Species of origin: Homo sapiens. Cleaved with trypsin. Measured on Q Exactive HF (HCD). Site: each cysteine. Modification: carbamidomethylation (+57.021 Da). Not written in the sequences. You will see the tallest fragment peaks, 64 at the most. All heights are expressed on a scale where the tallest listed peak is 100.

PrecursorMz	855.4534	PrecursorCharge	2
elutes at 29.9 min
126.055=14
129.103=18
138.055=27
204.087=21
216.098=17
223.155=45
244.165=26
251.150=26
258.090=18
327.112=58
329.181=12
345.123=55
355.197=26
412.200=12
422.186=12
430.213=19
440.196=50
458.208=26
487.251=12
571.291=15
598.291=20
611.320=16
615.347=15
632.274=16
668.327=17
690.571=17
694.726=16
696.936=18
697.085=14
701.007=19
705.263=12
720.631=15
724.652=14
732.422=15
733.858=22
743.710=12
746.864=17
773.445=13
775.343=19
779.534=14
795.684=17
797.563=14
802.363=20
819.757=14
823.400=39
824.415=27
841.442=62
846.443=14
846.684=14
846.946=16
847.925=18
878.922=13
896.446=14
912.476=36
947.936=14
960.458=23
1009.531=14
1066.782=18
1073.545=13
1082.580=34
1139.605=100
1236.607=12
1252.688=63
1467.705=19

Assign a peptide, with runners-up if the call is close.
CPSILGGLAPEKDQPK
Probability: 99%

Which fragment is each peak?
{"y1-H2O": 129.103, "y2": 244.165, "b2": 258.090, "b3-H2O": 327.112, "b3": 345.123, "y3-NH3": 355.197, "a4": 430.213, "b4-H2O": 440.196, "b4": 458.208, "y4": 487.251, "b5": 571.291, "y5": 615.347, "y7-NH3": 824.415, "y7": 841.442, "precursor-H2O^2": 846.443, "precursor-H2O^2 13C": 846.946, "y8": 912.476, "y10": 1082.580, "y11": 1139.605, "y12": 1252.688}

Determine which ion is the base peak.
m/z 1139.605 is due to y11, that is, the last 11 residues (GGLAPEKDQPK), charge 1+.

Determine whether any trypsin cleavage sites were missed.
1, on the C-terminal side of K12.

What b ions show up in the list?
b2, b3, b4 and b5.

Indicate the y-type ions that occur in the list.
y2, y4, y5, y7, y8, y10, y11 and y12.